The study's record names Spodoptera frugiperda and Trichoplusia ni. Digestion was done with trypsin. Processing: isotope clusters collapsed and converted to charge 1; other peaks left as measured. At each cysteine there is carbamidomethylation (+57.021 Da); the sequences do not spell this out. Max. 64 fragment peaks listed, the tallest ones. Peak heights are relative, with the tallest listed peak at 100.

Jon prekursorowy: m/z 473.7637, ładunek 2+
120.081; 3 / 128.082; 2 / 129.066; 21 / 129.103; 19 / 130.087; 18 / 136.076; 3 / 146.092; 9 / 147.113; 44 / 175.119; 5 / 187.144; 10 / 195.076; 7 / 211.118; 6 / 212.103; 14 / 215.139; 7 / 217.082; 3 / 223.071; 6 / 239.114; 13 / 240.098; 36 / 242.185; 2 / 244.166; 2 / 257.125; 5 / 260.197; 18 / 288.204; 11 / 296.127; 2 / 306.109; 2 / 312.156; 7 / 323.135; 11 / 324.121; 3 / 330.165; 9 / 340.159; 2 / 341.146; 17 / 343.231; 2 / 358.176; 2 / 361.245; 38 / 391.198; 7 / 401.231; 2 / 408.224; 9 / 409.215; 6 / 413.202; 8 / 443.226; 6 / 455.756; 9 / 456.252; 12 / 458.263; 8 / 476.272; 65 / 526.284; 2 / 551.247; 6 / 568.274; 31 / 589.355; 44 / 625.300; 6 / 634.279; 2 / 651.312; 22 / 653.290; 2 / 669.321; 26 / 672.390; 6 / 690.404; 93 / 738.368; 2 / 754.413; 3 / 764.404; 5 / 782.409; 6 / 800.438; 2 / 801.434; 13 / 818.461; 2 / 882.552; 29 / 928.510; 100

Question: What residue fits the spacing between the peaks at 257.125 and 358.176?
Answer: It works out to 101.051, which fits threonine (T) (residue mass 101.048).

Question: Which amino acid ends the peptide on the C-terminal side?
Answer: K = lysine.

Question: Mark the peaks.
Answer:
147.113 y1 +K
260.197 y2 +L
361.245 y3 +T
476.272 y4 +D
589.355 y5 +L
690.404 y6 +T
818.461 y7 +Q
257.125 b2 +QQ
358.176 b3 +T
129.103 y1-H2O
130.087 y1-NH3
242.185 y2-H2O
343.231 y3-H2O
458.263 y4-H2O
672.390 y6-H2O
801.434 y7-NH3
239.114 b2-H2O
240.098 b2-NH3
340.159 b3-H2O
341.146 b3-NH3
568.274 b5-H2O
669.321 b6-H2O
782.409 b7-H2O
187.144 internal-TL-CO
215.139 internal-TL
217.082 internal-DT
312.156 internal-TLD-H2O
330.165 internal-TLD

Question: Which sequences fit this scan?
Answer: {"QQTLDTLK": "99%"}